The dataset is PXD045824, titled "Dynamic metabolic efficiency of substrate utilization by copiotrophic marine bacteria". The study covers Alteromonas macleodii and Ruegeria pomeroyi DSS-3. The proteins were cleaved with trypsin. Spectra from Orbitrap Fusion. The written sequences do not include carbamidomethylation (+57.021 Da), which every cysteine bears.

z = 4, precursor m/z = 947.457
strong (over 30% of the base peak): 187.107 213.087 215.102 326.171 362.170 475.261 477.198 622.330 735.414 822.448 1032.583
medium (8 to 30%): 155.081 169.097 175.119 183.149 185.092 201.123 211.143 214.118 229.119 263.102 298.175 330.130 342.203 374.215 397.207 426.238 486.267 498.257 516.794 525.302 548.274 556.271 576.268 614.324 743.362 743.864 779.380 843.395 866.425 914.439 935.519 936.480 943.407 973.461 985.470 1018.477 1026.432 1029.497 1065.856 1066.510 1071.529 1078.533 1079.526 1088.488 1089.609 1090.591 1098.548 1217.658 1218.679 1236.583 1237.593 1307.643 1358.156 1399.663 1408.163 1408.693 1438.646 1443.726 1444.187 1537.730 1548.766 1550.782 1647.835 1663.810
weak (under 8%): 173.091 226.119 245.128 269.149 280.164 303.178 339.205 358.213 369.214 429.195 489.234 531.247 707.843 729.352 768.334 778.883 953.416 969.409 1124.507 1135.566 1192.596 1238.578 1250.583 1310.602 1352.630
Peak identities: 175.119 = y(1), 303.178 = y(2), 374.215 = y(3), 475.261 = y(4), 622.330 = y(5), 735.414 = y(6), 822.448 = y(7), 1032.583 = y(9), 516.794 = y(9)^2+, 1089.609 = y(10), 1217.658 = y(12), 1548.766 = y(15), 1647.835 = y(16), 1078.533 = y(21)^2+, 1192.596 = y(23)^2+, 1408.163 = y(27)^2+, 215.102 = b(2), 362.170 = b(3), 477.198 = b(4), 576.268 = b(5), 1443.726 = y(14)-H2O, 1399.663 = y(27)-NH3^2+, 187.107 = a(2), 548.274 = a(5), 155.081 = internal-GP, 173.091 = internal-AT, 183.149 = internal-PL-CO, 185.092 = internal-PD-CO, 201.123 = internal-LS, 211.143 = internal-PL, 213.087 = internal-PD, 214.118 = internal-VN, 226.119 = internal-AGP, 229.119 = internal-DL, 263.102 = internal-FD, 280.164 = internal-PLS-H2O, 298.175 = internal-PLS, 326.171 = internal-PDL, 339.205 = internal-AGPL, 397.207 = internal-PDLA, 498.257 = internal-PDLAT
Candidate: DVFDVPDLATTNDDIVNGTHVSEDGAGPLSLFTAQR, probability 99%
Mods: none; Chemical formula: C163H252N44O60; Intensity explained: 63%; Cleavages seen: 19 of 35; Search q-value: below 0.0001; Protein match: AMP nucleosidase (amn, Q5LM19); Measured neutral mass: 3785.799 Da; Residues whose order the peaks leave open: D1-V2, P6-A9, T10-D13, D14-I15, V16-H20, S22-D24, G25-A26, P28-L29